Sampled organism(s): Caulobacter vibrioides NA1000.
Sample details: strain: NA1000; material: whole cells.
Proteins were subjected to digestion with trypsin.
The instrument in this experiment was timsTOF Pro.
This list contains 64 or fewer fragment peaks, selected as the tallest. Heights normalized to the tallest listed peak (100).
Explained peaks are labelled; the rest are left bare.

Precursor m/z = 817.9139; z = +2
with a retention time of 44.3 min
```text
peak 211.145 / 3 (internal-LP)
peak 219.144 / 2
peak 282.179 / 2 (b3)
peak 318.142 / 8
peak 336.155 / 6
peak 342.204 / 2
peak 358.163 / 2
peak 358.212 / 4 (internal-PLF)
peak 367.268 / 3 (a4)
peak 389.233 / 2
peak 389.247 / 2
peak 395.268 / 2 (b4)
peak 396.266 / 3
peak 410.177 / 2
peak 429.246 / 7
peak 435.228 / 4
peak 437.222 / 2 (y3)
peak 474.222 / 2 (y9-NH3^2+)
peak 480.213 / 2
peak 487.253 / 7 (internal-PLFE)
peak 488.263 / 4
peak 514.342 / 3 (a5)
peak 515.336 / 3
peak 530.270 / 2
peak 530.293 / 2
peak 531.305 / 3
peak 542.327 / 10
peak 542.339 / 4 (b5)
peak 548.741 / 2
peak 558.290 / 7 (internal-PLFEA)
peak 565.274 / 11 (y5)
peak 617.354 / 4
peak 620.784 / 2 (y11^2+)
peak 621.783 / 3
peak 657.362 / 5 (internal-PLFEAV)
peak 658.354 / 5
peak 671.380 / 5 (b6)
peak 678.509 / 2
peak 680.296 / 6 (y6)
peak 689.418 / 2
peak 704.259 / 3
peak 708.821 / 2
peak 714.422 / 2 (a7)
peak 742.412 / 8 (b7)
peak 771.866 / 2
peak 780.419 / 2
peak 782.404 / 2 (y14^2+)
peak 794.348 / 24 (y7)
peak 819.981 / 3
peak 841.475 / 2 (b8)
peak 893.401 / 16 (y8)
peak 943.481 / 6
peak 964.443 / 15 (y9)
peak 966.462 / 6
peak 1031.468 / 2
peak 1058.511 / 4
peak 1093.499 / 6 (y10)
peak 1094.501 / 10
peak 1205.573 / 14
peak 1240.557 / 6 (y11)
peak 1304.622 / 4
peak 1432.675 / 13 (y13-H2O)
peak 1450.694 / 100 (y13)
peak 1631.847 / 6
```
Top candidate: ALPLFEAVNDGAFDR (0.99)
Error: +2.0 ppm
Bonds covered: 11 of 14
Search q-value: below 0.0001
Taxon: Caulobacter vibrioides
Measured neutral mass: 1633.813 Da
Residues the ladder does not order: G11-A12, F13-R15